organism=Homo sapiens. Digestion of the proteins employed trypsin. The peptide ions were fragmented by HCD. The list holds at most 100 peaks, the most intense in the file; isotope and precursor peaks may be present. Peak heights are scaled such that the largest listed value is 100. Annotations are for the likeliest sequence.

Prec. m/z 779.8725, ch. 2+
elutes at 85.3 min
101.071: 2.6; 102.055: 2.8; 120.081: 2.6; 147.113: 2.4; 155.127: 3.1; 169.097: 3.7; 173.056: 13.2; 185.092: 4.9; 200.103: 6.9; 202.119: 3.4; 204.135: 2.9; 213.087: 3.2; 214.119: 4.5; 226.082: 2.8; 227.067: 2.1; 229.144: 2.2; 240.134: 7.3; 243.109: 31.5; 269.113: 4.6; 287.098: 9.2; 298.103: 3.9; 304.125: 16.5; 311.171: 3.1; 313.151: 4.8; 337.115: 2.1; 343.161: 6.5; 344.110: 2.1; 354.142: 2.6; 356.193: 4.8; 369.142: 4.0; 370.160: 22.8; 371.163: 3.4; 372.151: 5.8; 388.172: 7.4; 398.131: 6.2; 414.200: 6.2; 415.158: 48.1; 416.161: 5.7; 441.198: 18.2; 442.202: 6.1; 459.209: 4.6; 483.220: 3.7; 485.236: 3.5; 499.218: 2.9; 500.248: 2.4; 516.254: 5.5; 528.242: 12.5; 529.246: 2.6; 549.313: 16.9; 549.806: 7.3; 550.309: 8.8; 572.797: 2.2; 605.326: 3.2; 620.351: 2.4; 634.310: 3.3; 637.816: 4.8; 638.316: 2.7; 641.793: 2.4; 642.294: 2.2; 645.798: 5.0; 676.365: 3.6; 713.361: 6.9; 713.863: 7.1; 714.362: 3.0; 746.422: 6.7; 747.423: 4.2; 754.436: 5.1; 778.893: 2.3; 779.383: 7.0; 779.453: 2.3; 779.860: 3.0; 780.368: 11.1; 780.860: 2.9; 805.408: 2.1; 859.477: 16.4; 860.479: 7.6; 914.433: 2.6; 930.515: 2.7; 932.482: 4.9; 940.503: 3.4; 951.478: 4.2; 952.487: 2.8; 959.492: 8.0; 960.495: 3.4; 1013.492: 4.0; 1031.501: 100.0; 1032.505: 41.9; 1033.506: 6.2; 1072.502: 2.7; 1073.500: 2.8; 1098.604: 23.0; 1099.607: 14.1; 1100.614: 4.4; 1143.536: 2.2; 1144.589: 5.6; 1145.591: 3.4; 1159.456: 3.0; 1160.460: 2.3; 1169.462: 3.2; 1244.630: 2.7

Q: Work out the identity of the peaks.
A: imm. Q at 101.071 | imm. E at 102.055 | y1 at 147.113 | b1 at 173.056 | y2 at 204.135 | b2 at 287.098 | internal NQI at 356.193 | b3-NH3 at 398.131 | b3 at 415.158 | b3 isotope at 416.161 | a4 at 500.248 | y11++ at 516.254 | b4 at 528.242 | b4 isotope at 529.246 | y12++ at 572.797 | y7 at 605.326 | y8 at 676.365 | y9 at 805.408 | y11-H2O at 1013.492 | y11 at 1031.501 | y11 isotope at 1032.505 | y11 2nd isotope at 1033.506 | y12 at 1144.589 | y12 isotope at 1145.591

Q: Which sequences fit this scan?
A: (+43.01)-ENQIPEEAGSSGLGK, probability 0.99

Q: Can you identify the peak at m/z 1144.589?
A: What appears at m/z 1144.589 is y12, namely the last 12 residues (IPEEAGSSGLGK), charge 1+.

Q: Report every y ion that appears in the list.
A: y1, y2, y7, y8, y9, y11 and y12.

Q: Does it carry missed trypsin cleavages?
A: There are none.

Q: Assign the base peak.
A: That's y11 at m/z 1031.501, in other words the last 11 residues (PEEAGSSGLGK), charge 1+.